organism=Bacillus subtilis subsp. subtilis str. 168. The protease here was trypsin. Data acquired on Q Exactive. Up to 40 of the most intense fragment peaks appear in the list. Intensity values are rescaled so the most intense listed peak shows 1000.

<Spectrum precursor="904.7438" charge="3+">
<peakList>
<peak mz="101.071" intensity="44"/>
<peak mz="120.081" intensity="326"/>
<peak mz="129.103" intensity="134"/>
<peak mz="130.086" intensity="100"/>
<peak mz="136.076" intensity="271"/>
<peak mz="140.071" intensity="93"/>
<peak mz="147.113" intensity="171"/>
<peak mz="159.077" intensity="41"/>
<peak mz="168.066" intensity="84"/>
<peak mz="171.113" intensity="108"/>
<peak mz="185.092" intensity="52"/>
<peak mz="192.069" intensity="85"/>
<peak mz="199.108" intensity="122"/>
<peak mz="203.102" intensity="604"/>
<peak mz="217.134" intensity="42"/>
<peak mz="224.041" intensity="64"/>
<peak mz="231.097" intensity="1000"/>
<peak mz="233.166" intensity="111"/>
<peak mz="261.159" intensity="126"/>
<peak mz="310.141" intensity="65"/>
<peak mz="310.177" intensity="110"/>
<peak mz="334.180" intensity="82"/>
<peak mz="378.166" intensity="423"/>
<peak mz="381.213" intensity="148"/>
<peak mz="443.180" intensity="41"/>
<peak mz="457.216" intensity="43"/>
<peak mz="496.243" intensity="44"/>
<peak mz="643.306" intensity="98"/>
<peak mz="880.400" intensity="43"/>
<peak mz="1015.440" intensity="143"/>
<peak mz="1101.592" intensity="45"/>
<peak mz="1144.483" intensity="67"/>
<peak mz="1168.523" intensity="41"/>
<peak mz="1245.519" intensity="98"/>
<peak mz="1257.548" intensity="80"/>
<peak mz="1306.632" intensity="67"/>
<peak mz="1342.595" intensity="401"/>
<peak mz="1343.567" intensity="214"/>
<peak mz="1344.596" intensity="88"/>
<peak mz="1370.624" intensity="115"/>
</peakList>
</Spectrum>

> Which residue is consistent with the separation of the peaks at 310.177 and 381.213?
Delta = 71.036; match: alanine (A) (residue mass 71.037).

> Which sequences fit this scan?
TEFLYM(ox)GRDQLPTEDEQFDAYK
Confidence in the match: secure

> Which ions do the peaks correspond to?
| m/z | ion |
|---|---|
| 147.113 | y1 |
| 310.177 | y2 |
| 381.213 | y3 |
| 496.243 | y4 |
| 643.306 | y5 |
| 1015.440 | y8 |
| 1144.483 | y9 |
| 1245.519 | y10 |
| 1342.595 | y11 |
| 231.097 | b2 |
| 378.166 | b3 |
| 1257.548 | b10 |
| 1370.624 | b11 |
| 129.103 | y1-H2O |
| 130.086 | y1-NH3 |
| 203.102 | a2 |
| 171.113 | internal PT-CO |
| 199.108 | internal PT |
| 233.166 | internal FL-CO |
| 261.159 | internal FL |
| 443.180 | internal PTED |
| 457.216 | internal GRDQ |
| 101.071 | immonium Q |
| 120.081 | immonium F |
| 136.076 | immonium Y |

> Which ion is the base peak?
Peak m/z 231.097 -> b2: the first 2 residues (TE), charge 1+.

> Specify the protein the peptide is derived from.
Phosphoenolpyruvate-protein phosphotransferase (ptsI, P08838), residues 297 to 318.

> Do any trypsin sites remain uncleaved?
1 altogether: after R8.